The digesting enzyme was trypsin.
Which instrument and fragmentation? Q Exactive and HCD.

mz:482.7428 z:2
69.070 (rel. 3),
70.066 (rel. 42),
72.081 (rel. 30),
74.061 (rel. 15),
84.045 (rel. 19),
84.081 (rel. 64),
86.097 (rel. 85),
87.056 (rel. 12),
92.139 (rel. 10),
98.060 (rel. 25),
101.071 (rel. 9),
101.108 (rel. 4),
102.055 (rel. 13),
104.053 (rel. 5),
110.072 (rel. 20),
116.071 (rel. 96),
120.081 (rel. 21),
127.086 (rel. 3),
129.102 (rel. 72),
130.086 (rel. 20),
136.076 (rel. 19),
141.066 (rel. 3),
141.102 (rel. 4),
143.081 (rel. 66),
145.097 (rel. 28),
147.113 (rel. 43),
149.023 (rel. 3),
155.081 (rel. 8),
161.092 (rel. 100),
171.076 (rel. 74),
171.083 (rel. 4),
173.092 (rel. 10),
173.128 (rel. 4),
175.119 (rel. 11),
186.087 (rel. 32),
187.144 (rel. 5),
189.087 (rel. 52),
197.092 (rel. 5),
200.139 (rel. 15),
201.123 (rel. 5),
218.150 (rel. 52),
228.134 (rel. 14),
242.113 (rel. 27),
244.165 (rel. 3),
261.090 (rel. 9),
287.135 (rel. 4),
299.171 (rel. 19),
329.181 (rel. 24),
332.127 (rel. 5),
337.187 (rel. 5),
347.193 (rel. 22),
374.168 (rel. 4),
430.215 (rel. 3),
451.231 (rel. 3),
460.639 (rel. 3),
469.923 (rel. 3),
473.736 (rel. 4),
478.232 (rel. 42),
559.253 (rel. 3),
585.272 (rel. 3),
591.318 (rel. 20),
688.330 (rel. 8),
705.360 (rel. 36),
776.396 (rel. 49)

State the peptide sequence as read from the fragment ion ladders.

Neutral mass 963.471 Da (precursor m/z 482.7428, 2+).

The y series goes from the C-terminus, and its starting value is water plus a proton (19.018):
y1 147.113: +128.095 = K
y2 218.150: +71.037 = A
y3 347.193: +129.043 = E
y4 478.232: +131.039 = M
y5 591.318: +113.086 = L/I
y6 705.360: +114.042 = N
y7 776.396: +71.036 = A
Final y -> MH+: 188.08 = a gap that could be S + T

b series, reading in from the N-terminus, initial value a proton (1.007):
b2 189.087: +188.080 = a gap that could be G + M, or S + T
b4 374.168: +185.081 = a gap that could be A + N, or G + Q

That gives [gap 188.080]ANLMEAK; these steps do not settle the rest. L is written for L/I.

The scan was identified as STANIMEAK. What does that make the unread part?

188.080 Da is ST, whose residues add up to 188.080.
The peptide's calculated mass is 963.470 Da.

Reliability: confident, 99%
Annotation:
74.061,immonium T
84.045,immonium E-H2O
84.081,immonium K-NH3
86.097,immonium L/I
87.056,immonium N
101.108,immonium K
102.055,immonium E
104.053,immonium M
129.102,y1-H2O
130.086,y1-NH3
145.097,int(TA-CO)
147.113,y1
155.081,int(TA-H2O)
161.092,a2
171.076,b2-H2O
173.092,int(TA)
186.087,int(AN)
189.087,b2
200.139,y2-H2O
201.123,y2-NH3
218.150,y2
228.134,int(NI)
242.113,b3-H2O
261.090,int(ME)
287.135,int(TAN)
299.171,int(ANI)
329.181,y3-H2O
332.127,int(MEA)
347.193,y3
374.168,b4
473.736,precursor-H2O++
478.232,y4
591.318,y5
688.330,y6-NH3
705.360,y6
776.396,y7